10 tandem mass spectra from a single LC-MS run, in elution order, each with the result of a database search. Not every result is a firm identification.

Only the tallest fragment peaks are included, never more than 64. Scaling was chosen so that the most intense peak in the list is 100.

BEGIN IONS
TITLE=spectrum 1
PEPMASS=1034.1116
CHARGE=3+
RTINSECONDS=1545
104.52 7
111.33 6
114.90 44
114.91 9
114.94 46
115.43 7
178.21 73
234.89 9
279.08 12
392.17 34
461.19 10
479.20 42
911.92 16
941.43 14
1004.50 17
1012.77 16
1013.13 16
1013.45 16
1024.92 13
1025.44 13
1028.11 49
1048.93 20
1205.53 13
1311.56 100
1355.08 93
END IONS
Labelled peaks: 1004.50: y10, 911.92: y18++, 1205.53: y24++, 1311.56: y26++, 1355.08: y27++, 941.43: y28+++, 279.08: b2, 392.17: b3, 479.20: b4, 1048.93: b20++, 461.19: b4-H2O, 1012.77: parent-CH4SO+++, 1028.11: parent-H2O+++
Putative peptide: M[+15.9949]MLSPDQAADSDHPSSAHSDPESLGGTDTK [30%]; alternatively MM[+15.9949]LSPDQAADSDHPSSAHSDPESLGGTDTK [30%]; alternatively anything else [40%]
Positional isomers that this scan does not fully resolve.
Measured neutral mass: 3099.313 Da

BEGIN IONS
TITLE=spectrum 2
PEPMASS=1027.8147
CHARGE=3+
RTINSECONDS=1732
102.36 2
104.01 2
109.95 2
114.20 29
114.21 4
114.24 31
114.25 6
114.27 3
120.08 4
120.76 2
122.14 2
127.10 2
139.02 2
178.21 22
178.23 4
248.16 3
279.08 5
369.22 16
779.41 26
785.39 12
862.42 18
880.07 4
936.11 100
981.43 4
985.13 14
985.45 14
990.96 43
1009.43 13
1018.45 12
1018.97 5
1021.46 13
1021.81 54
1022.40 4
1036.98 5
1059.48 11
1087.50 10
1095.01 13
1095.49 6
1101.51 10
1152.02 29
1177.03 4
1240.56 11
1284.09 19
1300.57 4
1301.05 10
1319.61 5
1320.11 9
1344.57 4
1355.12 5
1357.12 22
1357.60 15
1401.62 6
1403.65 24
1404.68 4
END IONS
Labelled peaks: 369.22: y3, 779.41: y7, 785.39: y15++, 862.42: y17++, 990.96: y19++, 1059.48: y20++, 1095.01: y21++, 1240.56: y23++, 1284.09: y24++, 1319.61: y25++, 1355.12: y26++, 1403.65: y27++, 936.11: y27+++, 985.13: y28+++, 1101.51: b11, 1036.98: b21++, 1087.50: b22++, 1152.02: b23++, 1357.12: b27++, 1021.81: parent-H2O+++, 120.08: immonium F, 985.45: y28+++ 13C, 1095.49: y21++ 13C, 1320.11: y25++ 13C, 1357.60: b27++ 13C
Putative peptide: AGFPAASQYAHPC[+57.0215]PGPPTAGHTEPPSEPPR [90%]
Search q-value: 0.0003
Measured neutral mass: 3080.422 Da

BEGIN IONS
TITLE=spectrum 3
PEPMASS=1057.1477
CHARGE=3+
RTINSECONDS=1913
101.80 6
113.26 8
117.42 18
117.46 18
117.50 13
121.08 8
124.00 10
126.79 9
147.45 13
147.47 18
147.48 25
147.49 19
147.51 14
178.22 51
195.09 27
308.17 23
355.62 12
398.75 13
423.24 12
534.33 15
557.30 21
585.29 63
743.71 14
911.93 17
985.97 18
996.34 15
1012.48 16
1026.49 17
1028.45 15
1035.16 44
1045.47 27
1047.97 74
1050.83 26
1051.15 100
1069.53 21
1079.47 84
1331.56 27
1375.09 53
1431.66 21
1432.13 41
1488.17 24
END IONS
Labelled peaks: 557.30: y5, 585.29: y11++, 1079.47: y20++, 1331.56: y25++, 1375.09: y26++, 1431.66: y27++, 1488.17: y28++, 195.09: b2, 308.17: b3, 1012.48: b10, 1051.15: parent-H2O+++
Putative peptide: GHILSGTSC[+57.0215]VPLGQC[+57.0215]GC[+57.0215]TDPAGSYHPVGER [60%]; alternatively anything else [40%]
Measured neutral mass: 3168.421 Da

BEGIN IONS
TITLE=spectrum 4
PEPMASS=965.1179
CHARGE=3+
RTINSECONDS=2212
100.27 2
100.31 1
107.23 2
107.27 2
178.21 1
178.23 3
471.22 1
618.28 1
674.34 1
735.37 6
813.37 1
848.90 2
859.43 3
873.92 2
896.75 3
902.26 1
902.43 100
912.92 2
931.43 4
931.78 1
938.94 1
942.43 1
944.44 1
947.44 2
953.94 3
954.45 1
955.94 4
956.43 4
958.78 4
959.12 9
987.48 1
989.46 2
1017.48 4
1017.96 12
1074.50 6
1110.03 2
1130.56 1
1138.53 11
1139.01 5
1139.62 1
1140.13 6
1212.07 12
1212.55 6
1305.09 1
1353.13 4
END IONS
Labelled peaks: 674.34: y6, 1017.48: y11, 1130.56: y12, 735.37: y16++, 873.92: y18++, 953.94: y19++, 989.46: y20++, 1017.96: y21++, 1074.50: y22++, 1110.03: y23++, 1138.53: y24++, 1212.07: y25++, 1353.13: y28++, 902.43: y28+++, 931.43: y29+++, 471.22: b5, 618.28: b6, 859.43: b9, 987.48: b11, 959.12: parent-H2O+++, 931.78: y29+++ 13C, 1139.01: y24++ 13C, 1212.55: y25++ 13C
Putative peptide: TSPGQFGALGAC[+57.0215]YNPGGQLGGASAGAYHAR [90%]
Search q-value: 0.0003
Measured neutral mass: 2892.332 Da

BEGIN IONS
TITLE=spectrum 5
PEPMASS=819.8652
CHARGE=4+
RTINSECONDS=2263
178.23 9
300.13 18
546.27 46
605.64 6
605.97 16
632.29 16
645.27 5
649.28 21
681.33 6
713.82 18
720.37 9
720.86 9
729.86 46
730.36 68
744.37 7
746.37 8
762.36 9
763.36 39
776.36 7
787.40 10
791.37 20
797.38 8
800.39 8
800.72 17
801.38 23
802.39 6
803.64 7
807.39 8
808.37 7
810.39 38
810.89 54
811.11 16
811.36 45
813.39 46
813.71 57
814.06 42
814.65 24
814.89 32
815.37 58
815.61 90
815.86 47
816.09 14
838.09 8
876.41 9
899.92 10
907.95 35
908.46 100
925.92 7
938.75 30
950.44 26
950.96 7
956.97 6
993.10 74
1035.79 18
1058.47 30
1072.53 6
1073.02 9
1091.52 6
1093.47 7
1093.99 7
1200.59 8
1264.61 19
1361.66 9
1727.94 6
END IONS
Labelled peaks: 1091.52: y9, 546.27: y9++, 632.29: y11++, 713.82: y12++, 763.36: y13++, 899.92: y15++, 950.44: y16++, 938.75: y25+++, 993.10: y26+++, 1035.79: y27+++, 300.13: b3, 1093.47: b20++, 810.89: y14-H2O++, 815.61: parent-NH3++++, 815.86: parent-NH3++++ 13C, 1093.99: b20++ 13C
Putative peptide: NGQYGC[+57.0215]HPYAGTATC[+57.0215]LVYGDPHYVTFDGR [90%]
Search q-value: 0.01
Measured neutral mass: 3275.432 Da

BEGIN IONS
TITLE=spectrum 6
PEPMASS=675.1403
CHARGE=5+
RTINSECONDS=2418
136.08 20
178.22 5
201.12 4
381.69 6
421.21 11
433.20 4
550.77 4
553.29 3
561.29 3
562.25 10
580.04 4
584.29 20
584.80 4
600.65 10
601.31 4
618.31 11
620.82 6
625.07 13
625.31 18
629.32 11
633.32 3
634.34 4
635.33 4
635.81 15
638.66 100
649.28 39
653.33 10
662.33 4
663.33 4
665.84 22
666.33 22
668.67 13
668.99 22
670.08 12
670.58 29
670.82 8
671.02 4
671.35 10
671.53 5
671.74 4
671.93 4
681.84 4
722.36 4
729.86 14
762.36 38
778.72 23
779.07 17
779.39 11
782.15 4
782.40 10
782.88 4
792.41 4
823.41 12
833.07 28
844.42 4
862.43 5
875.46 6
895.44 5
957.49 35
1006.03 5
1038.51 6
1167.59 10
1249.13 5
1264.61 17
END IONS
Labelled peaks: 433.20: y3, 562.25: y4, 649.28: y5, 762.36: y6, 381.69: y6++, 875.46: y7, 1038.51: y8, 1167.59: y9, 584.29: y9++, 1264.61: y10, 729.86: y12++, 633.32: b6, 600.65: b17+++, 957.49: b18++, 638.66: b18+++, 1006.03: b19++, 671.02: b19+++, 778.72: b22+++, 1249.13: b23++, 833.07: b23+++, 671.53: parent-H2O^5, 671.74: parent-NH3^5, 201.12: int. LS, 421.21: int. PPPE, 136.08: immonium Y, 584.80: y9++ 13C, 671.35: b19+++ 13C, 671.93: parent-NH3^5 13C
Putative peptide: MHVPAPKLALPGHAESYNPPPEYLLSEEER [90%]
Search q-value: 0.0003
Measured neutral mass: 3370.665 Da

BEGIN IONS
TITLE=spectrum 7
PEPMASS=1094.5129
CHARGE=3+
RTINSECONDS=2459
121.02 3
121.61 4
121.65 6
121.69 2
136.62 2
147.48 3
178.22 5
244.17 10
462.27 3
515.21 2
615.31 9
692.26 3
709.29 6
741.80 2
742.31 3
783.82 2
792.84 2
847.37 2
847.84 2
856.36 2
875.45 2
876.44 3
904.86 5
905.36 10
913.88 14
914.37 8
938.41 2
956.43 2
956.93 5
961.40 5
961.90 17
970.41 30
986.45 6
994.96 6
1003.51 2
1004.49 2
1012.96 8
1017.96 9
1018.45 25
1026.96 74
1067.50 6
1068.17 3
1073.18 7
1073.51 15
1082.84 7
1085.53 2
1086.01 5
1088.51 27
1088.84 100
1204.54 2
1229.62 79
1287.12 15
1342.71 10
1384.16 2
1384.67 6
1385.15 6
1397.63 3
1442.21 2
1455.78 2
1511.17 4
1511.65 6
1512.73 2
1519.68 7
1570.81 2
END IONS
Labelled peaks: 244.17: y2, 462.27: y4, 875.45: y8, 1003.51: y9, 1229.62: y11, 615.31: y11++, 1342.71: y12, 1455.78: y13, 1570.81: y14, 1287.12: y23++, 1384.16: y25++, 1512.73: y28++, 515.21: b5, 709.29: b7, 741.80: b14++, 856.36: b16++, 913.88: b17++, 970.41: b18++, 1026.96: b19++, 1519.68: b28++, 692.26: b7-NH3, 783.82: b15-NH3++, 847.37: b16-H2O++, 847.84: b16-NH3++, 904.86: b17-H2O++, 905.36: b17-NH3++, 961.40: b18-H2O++, 961.90: b18-NH3++, 1017.96: b19-H2O++, 1018.45: b19-NH3++, 1511.17: b28-NH3++, 1073.18: parent-CH4SO+++, 1088.51: parent-H2O+++, 1088.84: parent-NH3+++, 742.31: b14++ 13C, 914.37: b17++ 13C, 1073.51: parent-CH4SO+++ 13C, 1384.67: y25++ 13C, 1511.65: b28-NH3++ 13C
Putative peptide: QEAADGHPAM[+15.9949]SSHFTQDLLPEQGIQDAFPK [90%]
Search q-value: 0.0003
Measured neutral mass: 3280.517 Da

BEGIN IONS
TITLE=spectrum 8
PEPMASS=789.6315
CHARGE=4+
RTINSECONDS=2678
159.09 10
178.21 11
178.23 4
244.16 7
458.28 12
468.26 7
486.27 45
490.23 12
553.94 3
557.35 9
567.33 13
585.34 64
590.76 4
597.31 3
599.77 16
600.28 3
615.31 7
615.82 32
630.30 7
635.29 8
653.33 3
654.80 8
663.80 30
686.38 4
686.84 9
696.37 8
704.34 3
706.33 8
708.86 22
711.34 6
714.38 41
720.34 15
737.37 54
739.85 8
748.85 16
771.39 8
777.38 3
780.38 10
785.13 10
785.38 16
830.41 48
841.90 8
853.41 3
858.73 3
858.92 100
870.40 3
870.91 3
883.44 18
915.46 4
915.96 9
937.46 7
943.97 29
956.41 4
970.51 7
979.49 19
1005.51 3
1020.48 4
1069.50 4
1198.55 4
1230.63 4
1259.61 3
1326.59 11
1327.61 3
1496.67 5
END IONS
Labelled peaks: 883.44: y9, 1020.48: y10, 1230.63: y12, 615.82: y12++, 708.86: y13++, 737.37: y14++, 830.41: y15++, 553.94: y15+++, 858.92: y16++, 915.46: y17++, 943.97: y18++, 979.49: y19++, 653.33: y19+++, 937.46: y27+++, 956.41: b9, 1069.50: b10, 1198.55: b11, 599.77: b11++, 635.29: b12++, 1326.59: b13, 663.80: b13++, 720.34: b14++, 1496.67: b15, 748.85: b15++, 841.90: b16++, 870.40: b17++, 711.34: y7-H2O, 590.76: b11-H2O++, 654.80: b13-H2O++, 739.85: b15-H2O++, 785.13: parent-H2O++++, 785.38: parent-NH3++++, 159.09: immonium W, 870.91: b17++ 13C, 1327.61: b13 13C
Putative peptide: DTEGPRQGDLEAGLGWGWPLHPGSNQGAPR [90%]
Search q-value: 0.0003
Measured neutral mass: 3154.497 Da

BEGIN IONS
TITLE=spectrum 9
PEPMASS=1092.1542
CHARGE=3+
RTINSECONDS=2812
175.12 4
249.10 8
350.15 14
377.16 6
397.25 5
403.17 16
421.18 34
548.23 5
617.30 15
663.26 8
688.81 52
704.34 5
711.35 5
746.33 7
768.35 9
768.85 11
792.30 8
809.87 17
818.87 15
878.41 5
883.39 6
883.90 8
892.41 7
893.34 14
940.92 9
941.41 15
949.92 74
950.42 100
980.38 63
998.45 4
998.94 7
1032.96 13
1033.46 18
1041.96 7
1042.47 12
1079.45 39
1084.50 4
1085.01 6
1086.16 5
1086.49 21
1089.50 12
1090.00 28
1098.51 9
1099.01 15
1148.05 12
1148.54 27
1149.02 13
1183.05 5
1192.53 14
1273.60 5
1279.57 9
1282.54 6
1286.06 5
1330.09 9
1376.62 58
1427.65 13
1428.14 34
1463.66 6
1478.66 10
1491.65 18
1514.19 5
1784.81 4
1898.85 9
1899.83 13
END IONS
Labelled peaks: 175.12: y1, 548.23: y4, 663.26: y5, 792.30: y6, 893.34: y7, 980.38: y8, 1079.45: y9, 1192.53: y10, 1279.57: y11, 1376.62: y12, 688.81: y12++, 1491.65: y13, 746.33: y13++, 1286.06: y22++, 1427.65: y25++, 249.10: b2, 350.15: b3, 421.18: b4, 617.30: b6, 704.34: b7, 1273.60: b12, 768.35: b14++, 818.87: b15++, 892.41: b16++, 1898.85: b17, 949.92: b17++, 998.45: b18++, 1041.96: b19++, 1098.51: b20++, 1148.05: b21++, 403.17: b4-H2O, 809.87: b15-H2O++, 883.39: b16-H2O++, 883.90: b16-NH3++, 940.92: b17-H2O++, 941.41: b17-NH3++, 1032.96: b19-H2O++, 1033.46: b19-NH3++, 1089.50: b20-H2O++, 1090.00: b20-NH3++, 1183.05: b22-NH3++, 1086.49: parent-NH3+++, 397.25: int. PSLV, 768.85: b14++ 13C, 950.42: b17++ 13C, 998.94: b18++ 13C, 1042.47: b19++ 13C, 1099.01: b20++ 13C, 1148.54: b21++ 13C, 1149.02: b21++ 13C2, 1428.14: y25++ 13C, 1899.83: b17 13C
Putative peptide: [-17.0265]-QHTAPVSPHSTFFDTFDPSLVSTEDEEDR [99%]
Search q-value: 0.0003
Measured neutral mass: 3273.441 Da

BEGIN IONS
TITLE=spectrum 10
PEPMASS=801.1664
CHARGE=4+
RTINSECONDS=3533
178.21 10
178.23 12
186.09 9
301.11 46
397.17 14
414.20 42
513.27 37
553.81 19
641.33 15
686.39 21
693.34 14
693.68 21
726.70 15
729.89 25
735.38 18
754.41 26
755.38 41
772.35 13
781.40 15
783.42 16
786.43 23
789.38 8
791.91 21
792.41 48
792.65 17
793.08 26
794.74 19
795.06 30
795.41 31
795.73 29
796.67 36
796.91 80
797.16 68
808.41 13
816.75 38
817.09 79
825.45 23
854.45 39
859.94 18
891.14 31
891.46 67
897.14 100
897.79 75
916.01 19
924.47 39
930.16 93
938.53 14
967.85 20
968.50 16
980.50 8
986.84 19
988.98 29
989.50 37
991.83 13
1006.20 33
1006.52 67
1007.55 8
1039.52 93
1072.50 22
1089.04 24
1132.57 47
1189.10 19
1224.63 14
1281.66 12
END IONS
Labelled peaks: 729.89: y13++, 786.43: y14++, 859.94: y15++, 924.47: y16++, 988.98: y17++, 1039.52: y18++, 693.34: y18+++, 1089.04: y19++, 1132.57: y20++, 755.38: y20+++, 1189.10: y21++, 793.08: y21+++, 1224.63: y22++, 816.75: y22+++, 854.45: y23+++, 897.14: y24+++, 930.16: y25+++, 967.85: y26+++, 1006.20: y27+++, 186.09: b2, 301.11: b3, 414.20: b4, 513.27: b5, 641.33: b6, 754.41: b7, 825.45: b8, 938.53: b9, 397.17: b4-NH3, 808.41: b8-NH3, 1007.55: b10-H2O, 796.67: parent-H2O++++, 796.91: parent-NH3++++, 693.68: y18+++ 13C, 797.16: parent-NH3++++ 13C, 817.09: y22+++ 13C, 989.50: y17++ 13C, 1006.52: y27+++ 13C
Putative peptide: ANDLVQLAISVTEEM[+15.9949]LPIHQDELLAHTGK [99%]
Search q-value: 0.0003
Measured neutral mass: 3200.636 Da

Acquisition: The sample: run type: standard; material: synthetic tryptic peptide pool. These are HCD spectra acquired on Orbitrap Fusion ETD. Source: synthetic peptides.